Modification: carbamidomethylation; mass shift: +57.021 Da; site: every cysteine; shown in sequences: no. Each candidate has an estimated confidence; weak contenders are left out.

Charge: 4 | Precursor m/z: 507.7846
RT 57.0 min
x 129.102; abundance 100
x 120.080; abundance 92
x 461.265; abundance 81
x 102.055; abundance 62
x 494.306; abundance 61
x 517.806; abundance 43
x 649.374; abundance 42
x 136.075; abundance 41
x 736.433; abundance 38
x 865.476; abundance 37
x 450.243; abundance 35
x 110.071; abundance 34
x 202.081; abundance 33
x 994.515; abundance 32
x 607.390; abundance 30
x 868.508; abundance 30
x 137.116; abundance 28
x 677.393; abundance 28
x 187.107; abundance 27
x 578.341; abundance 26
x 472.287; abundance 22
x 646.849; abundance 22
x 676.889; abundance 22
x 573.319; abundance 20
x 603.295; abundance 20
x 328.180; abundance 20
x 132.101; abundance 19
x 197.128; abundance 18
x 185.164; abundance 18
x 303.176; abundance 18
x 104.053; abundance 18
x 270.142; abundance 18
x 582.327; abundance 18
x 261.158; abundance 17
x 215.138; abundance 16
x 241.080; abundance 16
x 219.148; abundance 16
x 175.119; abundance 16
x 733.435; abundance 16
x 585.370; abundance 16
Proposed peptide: [Gln->pyro-Glu]-QLLRIEEELGSKAKFAGR [99%]
Modifications: cyclisation to pyroglutamate on the N-terminus
Chemical formula: C90H150N26O27
Monoisotopic mass: 2027.1164 Da
Intensity explained: 54%
Annotation:
x 129.102; abundance 100; id unassigned
x 120.080; abundance 92; id imm(F)
x 461.265; abundance 81; id y9 2+
x 102.055; abundance 62; id imm(E)
x 494.306; abundance 61; id b4
x 517.806; abundance 43; id y10 2+
x 649.374; abundance 42; id y6
x 136.075; abundance 41; id unassigned
x 736.433; abundance 38; id b6
x 865.476; abundance 37; id b7
x 450.243; abundance 35; id y4
x 110.071; abundance 34; id unassigned
x 202.081; abundance 33; id unassigned
x 994.515; abundance 32; id b8
x 607.390; abundance 30; id b5
x 868.508; abundance 30; id unassigned
x 137.116; abundance 28; id unassigned
x 677.393; abundance 28; id unassigned
x 187.107; abundance 27; id unassigned
x 578.341; abundance 26; id y5
x 472.287; abundance 22; id unassigned
x 646.849; abundance 22; id y12 2+
x 676.889; abundance 22; id unassigned
x 573.319; abundance 20; id y11-H2O 2+
x 603.295; abundance 20; id unassigned
x 328.180; abundance 20; id unassigned
x 132.101; abundance 19; id unassigned
x 197.128; abundance 18; id a2
x 185.164; abundance 18; id unassigned
x 303.176; abundance 18; id y3
x 104.053; abundance 18; id unassigned
x 270.142; abundance 18; id unassigned
x 582.327; abundance 18; id y11 2+
x 261.158; abundance 17; id unassigned
x 215.138; abundance 16; id unassigned
x 241.080; abundance 16; id unassigned
x 219.148; abundance 16; id unassigned
x 175.119; abundance 16; id y1
x 733.435; abundance 16; id unassigned
x 585.370; abundance 16; id unassigned

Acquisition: The sample was obtained from Homo sapiens. Recorded for this sample: material: cell lysate; method: SILAC, Q Exactive; silac pair: MCF-10A vs MCF-7. MS/MS fragmentation: HCD.